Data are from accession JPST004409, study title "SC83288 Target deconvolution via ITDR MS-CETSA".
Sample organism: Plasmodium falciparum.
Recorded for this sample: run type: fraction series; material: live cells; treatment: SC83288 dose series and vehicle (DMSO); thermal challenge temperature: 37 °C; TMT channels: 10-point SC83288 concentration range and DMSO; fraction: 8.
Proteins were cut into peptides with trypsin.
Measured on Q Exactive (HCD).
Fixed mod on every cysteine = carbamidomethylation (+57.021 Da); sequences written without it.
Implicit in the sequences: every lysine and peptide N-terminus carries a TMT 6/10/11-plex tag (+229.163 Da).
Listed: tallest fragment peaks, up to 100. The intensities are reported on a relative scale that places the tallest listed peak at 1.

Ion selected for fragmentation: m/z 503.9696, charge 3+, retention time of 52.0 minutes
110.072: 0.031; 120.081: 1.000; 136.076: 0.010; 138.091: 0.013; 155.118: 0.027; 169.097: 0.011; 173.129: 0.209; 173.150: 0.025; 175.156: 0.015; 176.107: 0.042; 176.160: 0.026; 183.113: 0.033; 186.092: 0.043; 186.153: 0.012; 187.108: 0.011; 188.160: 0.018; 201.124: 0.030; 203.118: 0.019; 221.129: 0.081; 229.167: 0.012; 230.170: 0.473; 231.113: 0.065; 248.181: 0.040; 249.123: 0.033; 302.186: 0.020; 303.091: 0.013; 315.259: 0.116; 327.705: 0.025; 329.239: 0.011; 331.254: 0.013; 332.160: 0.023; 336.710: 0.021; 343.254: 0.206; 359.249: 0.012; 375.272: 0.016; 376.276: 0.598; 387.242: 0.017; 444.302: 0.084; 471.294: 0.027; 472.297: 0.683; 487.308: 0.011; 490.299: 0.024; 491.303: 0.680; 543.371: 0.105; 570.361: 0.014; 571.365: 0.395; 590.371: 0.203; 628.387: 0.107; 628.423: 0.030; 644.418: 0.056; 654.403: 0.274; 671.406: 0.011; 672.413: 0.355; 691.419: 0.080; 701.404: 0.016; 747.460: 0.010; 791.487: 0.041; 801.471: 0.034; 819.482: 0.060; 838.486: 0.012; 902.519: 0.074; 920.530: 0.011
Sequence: IEVTFTVDK
Confidence in the match: near certain, 99%
Modifications: only the fixed ones
Elemental formula: C64[13C]8H118N12[15N]2O20
Monoisotopic mass: 1508.8856 Da
Precursor error: +0.9 ppm
Explained intensity: 89%
Bond coverage: 8 of 8
Neutral mass: 1508.887 Da
Order not shown by the fragments: none
Ions assigned:
376.276  y1+
491.303  y2+
590.371  y3+
691.419  y4+
838.486  y5+
343.254  b1+
472.297  b2+
571.365  b3+
672.413  b4+
819.482  b5+
920.530  b6+
359.249  y1-NH3+
654.403  b4-H2O+
801.471  b5-H2O+
902.519  b6-H2O+
315.259  a1+
444.302  a2+
543.371  a3+
644.418  a4+
791.487  a5+
173.129  int VT-CO
183.113  int VT-H2O
201.124  int VT
221.129  int TF-CO
231.113  int TF-H2O
249.123  int TF
120.081  immonium F
230.170  whole tag